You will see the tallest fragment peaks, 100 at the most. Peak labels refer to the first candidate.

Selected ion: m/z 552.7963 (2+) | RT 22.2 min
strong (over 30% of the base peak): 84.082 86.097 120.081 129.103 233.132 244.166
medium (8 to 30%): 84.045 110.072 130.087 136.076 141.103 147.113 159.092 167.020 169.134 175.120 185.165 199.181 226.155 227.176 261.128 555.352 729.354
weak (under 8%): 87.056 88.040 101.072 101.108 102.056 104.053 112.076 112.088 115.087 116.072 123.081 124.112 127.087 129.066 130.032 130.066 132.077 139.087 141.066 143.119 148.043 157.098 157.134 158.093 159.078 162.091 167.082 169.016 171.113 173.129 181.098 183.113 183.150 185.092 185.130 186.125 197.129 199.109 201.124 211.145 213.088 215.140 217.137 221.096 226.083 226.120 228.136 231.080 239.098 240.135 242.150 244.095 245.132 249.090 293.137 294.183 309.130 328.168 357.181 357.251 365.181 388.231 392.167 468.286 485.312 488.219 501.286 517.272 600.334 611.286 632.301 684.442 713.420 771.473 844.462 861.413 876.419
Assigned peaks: 147.113 y1; 244.166 y2; 357.251 y3; 485.312 y4; 600.334 y5; 713.420 y6; 844.462 y7; 261.128 b2; 392.167 b3; 861.413 b7; 129.103 y1-H2O; 130.087 y1-NH3; 226.155 y2-H2O; 468.286 y4-NH3; 197.129 b2-CH4SO; 328.168 b3-CH4SO; 233.132 a2; 357.181 internal IDQ; 488.219 internal MIDQ; 84.045 imm Q-NH3; 84.082 imm K-NH3; 86.097 imm L/I; 88.040 imm D; 101.072 imm Q; 101.108 imm K; 104.053 imm M
Possible peptides:
  M(+15.99)IMIDQLPK [probable, 95%]
Modifications: oxidation on M1; Elemental formula: C48H85N11O14S2; Calculated monoisotopic mass: 1103.5719 Da; Precursor mass error: +5.6 ppm; Source protein: 2-oxoglutarate:ferredoxin oxidoreductase, epsilon subunit (forE, A0A0K2G817); Location: 75-83; Protein's organism: Nitrospira moscoviensis; Order taken from the database: M1-I2

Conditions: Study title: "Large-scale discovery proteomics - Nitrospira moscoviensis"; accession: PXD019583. Sampled organism(s): Nitrospira moscoviensis. Soluble proteins: bead/sonication lysis, TCA precipitation, urea, DTT/IAM, trypsin, high pH RP fractionation (8 fractions). Membranes: French press, ultracentrifugation, DDM solubilisation, LysC/trypsin/chymotrypsin digests, Oasis HLB. Nano-LC DDA on Q Exactive Plus, duplicate injections. Conditions of this sample: strain: M-1; genome: NZ_CP011801.1; material: cells; medium: NOB mineral salts medium with nitrite; setting: membrane bioreactor, steady state; extract: membrane protein fraction (DDM solubilised). Protease for the digest: trypsin.